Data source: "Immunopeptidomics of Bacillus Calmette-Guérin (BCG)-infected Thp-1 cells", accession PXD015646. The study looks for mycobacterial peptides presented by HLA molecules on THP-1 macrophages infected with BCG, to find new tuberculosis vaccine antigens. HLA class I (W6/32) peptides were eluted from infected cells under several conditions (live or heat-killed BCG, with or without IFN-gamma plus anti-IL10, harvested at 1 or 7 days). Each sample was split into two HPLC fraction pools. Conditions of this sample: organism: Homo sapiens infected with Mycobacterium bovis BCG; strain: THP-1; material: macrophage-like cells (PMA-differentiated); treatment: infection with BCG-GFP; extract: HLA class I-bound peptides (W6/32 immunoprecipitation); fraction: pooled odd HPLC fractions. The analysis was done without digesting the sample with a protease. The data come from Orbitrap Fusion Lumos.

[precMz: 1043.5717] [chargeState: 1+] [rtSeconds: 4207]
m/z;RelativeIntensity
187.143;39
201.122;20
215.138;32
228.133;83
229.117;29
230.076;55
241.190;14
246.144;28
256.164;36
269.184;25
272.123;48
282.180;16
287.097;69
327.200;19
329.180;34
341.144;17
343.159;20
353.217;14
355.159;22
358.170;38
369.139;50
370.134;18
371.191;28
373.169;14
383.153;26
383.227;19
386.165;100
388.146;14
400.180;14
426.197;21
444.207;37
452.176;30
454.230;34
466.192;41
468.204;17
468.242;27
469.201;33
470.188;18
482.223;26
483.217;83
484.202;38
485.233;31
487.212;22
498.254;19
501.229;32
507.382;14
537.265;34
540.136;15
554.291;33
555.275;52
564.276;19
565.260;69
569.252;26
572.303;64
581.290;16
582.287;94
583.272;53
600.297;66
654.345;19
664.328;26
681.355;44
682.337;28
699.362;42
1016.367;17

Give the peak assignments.
| m/z | ion |
|---|---|
| 246.144 | y2 +QV |
| 215.138 | b2 +TL |
| 329.180 | b3 +N |
| 444.207 | b4 +D |
| 501.229 | b5 +G |
| 600.297 | b6 +V |
| 699.362 | b7 +V |
| 228.133 | y2-H2O |
| 327.200 | y3-H2O |
| 483.217 | b5-H2O |
| 484.202 | b5-NH3 |
| 582.287 | b6-H2O |
| 583.272 | b6-NH3 |
| 681.355 | b7-H2O |
| 682.337 | b7-NH3 |
| 187.143 | a2 |
| 572.303 | a6 |
| 256.164 | internal GVV |
| 272.123 | internal DGV |
| 287.097 | internal NDG |
| 343.159 | internal LND |
| 371.191 | internal DGVV |
| 386.165 | internal NDGV |
| 400.180 | internal LNDG |

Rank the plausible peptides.
TLNDGVVVQV
Confidence in the match: 0.99
Other contenders: none close

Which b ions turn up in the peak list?
b2, b3, b4, b5, b6 and b7.